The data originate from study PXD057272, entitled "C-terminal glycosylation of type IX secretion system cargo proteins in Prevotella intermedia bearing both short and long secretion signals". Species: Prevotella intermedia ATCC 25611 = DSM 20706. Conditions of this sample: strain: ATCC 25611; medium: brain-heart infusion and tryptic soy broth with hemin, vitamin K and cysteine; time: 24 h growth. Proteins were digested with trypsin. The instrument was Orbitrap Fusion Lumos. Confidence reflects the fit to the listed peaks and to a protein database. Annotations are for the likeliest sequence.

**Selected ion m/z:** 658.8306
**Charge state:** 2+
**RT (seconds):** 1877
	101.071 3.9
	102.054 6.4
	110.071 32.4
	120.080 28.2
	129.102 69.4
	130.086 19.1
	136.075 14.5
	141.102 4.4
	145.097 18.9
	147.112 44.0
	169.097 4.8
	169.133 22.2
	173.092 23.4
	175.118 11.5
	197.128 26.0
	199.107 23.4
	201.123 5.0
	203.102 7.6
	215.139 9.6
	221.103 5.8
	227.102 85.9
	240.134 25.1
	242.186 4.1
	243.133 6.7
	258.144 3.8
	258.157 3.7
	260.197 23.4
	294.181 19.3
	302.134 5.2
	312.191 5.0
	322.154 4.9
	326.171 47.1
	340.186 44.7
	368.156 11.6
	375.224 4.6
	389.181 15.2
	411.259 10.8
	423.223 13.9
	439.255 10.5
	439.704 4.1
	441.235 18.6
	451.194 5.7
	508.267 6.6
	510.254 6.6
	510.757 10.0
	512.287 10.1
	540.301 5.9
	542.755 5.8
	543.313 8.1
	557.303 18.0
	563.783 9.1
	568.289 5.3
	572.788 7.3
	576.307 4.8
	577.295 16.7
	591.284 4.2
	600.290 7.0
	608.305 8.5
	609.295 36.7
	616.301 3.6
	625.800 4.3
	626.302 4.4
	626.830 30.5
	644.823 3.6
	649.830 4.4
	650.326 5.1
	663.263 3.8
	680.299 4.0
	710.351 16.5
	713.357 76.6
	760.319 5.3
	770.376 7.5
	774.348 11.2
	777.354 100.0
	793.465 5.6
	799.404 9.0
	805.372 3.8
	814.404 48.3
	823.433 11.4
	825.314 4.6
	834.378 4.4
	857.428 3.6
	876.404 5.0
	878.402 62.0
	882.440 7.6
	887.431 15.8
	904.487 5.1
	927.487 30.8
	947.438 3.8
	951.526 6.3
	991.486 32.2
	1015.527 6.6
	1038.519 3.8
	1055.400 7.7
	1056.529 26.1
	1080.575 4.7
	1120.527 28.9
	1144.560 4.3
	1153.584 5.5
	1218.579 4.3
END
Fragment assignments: 102.054 = immonium E, 120.080 = immonium F, 129.102 = y_1-H2O, 130.086 = y_1-NH3, 145.097 = a_2, 147.112 = y_1, 173.092 = b_2, 294.181 = y_2, 302.134 = b_3, 508.267 = y_8^2, 512.287 = y_4, 543.313 = b_5, 563.783 = y_9-H2O^2, 572.788 = y_9^2, 576.307 = y_10-CH4SO^2, 608.305 = y_10^2, 626.830 = parent-CH4SO^2, 649.830 = parent-H2O^2, 650.326 = parent-H2O^2 isotope, 710.351 = y_6-CH4SO, 774.348 = y_6, 805.372 = b_7, 823.433 = y_7-CH4SO, 876.404 = b_8, 887.431 = y_7, 951.526 = y_8-CH4SO, 1015.527 = y_8, 1080.575 = y_9-CH4SO, 1144.560 = y_9
Peptide matches:
1. TAEKIM(ox)DAFFK 0.99
Mods: oxidation on M6
Monoisotopic mass: 1315.6482 Da
Matched intensity: 27%
Bonds covered: 9 of 10
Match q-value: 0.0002
Residues whose order the peaks leave open: M6-D7
Further peaks fit a co-eluting peptide: VPEITPTQEM(ox)R (2+, m/z 658.83): 175.118 = y_1, 197.128 = b_2, 322.154 = y_2, 326.171 = b_3, 439.255 = b_4, 451.194 = y_3, 540.301 = b_5, 680.299 = y_5, 777.354 = y_6, 878.402 = y_7, 991.486 = y_8, 1120.527 = y_9